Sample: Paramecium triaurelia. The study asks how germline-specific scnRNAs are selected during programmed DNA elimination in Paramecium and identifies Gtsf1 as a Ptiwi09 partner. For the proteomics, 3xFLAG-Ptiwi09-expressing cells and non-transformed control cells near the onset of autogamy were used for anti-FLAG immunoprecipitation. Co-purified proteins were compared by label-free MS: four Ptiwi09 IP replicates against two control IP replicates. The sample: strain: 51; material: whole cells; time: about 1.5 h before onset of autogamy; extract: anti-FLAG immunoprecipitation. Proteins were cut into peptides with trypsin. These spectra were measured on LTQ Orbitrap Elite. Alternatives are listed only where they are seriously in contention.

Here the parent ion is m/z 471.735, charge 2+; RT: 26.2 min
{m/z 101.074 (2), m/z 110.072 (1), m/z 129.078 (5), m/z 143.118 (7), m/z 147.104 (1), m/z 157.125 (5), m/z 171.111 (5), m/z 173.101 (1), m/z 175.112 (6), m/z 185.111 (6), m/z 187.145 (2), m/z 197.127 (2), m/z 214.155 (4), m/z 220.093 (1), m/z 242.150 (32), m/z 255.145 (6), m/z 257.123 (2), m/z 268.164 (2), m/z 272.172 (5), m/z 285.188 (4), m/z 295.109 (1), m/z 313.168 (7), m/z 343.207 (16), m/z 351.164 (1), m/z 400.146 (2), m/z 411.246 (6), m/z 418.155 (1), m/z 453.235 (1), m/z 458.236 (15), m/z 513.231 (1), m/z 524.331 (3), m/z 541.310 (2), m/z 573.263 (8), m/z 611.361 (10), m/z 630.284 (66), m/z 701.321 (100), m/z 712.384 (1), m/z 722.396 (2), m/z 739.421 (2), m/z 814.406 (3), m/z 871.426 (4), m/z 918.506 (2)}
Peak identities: 272.172 (y2 +PR), 343.207 (y3 +A), 458.236 (y4 +D), 573.263 (y5 +D), 630.284 (y6 +G), 701.321 (y7 +A), 351.164 (y7^2+), 814.406 (y8 +I), 871.426 (y9 +G), 242.150 (b3 +AGI), 255.145 (y2-NH3), 214.155 (a3), 143.118 (int(GI-CO)), 171.111 (int(GI))
Possible peptides:
1. AGIAGDDAPR - 99%
PTMs: none
Elemental formula: C38H63N13O15
Calculated monoisotopic mass: 941.4567 Da
Backbone bonds with an ion: 8 of 9